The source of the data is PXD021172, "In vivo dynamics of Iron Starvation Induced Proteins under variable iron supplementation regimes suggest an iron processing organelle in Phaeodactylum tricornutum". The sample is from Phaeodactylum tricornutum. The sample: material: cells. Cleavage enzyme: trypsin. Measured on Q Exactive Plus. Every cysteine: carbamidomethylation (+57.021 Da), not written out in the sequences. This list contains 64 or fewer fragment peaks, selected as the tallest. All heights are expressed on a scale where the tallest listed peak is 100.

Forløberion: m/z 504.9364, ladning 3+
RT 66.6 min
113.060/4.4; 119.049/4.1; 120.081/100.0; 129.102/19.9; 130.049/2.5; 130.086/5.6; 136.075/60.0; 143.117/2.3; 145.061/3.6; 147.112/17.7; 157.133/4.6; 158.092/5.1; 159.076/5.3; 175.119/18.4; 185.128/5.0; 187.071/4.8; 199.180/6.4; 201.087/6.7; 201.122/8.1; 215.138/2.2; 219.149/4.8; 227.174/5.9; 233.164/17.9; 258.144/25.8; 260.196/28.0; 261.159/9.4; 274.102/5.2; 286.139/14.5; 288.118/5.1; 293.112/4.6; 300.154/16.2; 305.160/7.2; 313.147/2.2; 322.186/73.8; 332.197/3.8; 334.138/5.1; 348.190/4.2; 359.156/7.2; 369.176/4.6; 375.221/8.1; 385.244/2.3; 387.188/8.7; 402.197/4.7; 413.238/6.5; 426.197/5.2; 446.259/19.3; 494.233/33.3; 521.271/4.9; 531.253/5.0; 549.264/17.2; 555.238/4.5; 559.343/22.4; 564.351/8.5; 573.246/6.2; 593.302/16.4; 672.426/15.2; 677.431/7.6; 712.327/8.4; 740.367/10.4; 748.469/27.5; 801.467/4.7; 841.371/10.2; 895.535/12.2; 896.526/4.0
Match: KSDAFYELLADLK
Conf.: 99%
Mods: none
Calculated mass: 1511.7872 Da
Precursor error: +0.1 ppm
Order taken from the database: K1-A4
Fragment ions:
113.060/4.4 (n/a); 119.049/4.1 (n/a); 120.081/100.0 (Imm-F); 129.102/19.9 (y1-H2O); 130.049/2.5 (n/a); 130.086/5.6 (y1-NH3); 136.075/60.0 (Imm-Y); 143.117/2.3 (n/a); 145.061/3.6 (n/a); 147.112/17.7 (y1); 157.133/4.6 (int. LA-CO); 158.092/5.1 (n/a); 159.076/5.3 (int. DA-CO); 175.119/18.4 (n/a); 185.128/5.0 (int. LA); 187.071/4.8 (int. DA); 199.180/6.4 (int. LL-CO); 201.087/6.7 (n/a); 201.122/8.1 (n/a); 215.138/2.2 (n/a); 219.149/4.8 (n/a); 227.174/5.9 (int. LL); 233.164/17.9 (n/a); 258.144/25.8 (n/a); 260.196/28.0 (y2); 261.159/9.4 (n/a); 274.102/5.2 (int. SDA); 286.139/14.5 (n/a); 288.118/5.1 (n/a); 293.112/4.6 (int. YE); 300.154/16.2 (int. LAD); 305.160/7.2 (n/a); 313.147/2.2 (b3-H2O); 322.186/73.8 (n/a); 332.197/3.8 (n/a); 334.138/5.1 (int. DAF); 348.190/4.2 (n/a); 359.156/7.2 (n/a); 369.176/4.6 (n/a); 375.221/8.1 (y3); 385.244/2.3 (n/a); 387.188/8.7 (n/a); 402.197/4.7 (b4); 413.238/6.5 (int. LLAD); 426.197/5.2 (n/a); 446.259/19.3 (y4); 494.233/33.3 (n/a); 521.271/4.9 (a5); 531.253/5.0 (b5-H2O); 549.264/17.2 (b5); 555.238/4.5 (n/a); 559.343/22.4 (y5); 564.351/8.5 (n/a); 573.246/6.2 (n/a); 593.302/16.4 (n/a); 672.426/15.2 (y6); 677.431/7.6 (n/a); 712.327/8.4 (b6); 740.367/10.4 (n/a); 748.469/27.5 (n/a); 801.467/4.7 (y7); 841.371/10.2 (b7); 895.535/12.2 (n/a); 896.526/4.0 (n/a)
Apparently also in the isolation window: IFALYILR, charge 2, m/z 504.82; its peaks: y1 175.119, b2 261.159, b3 332.197, y4 564.351, y5 677.431, y6 748.469, y7 895.535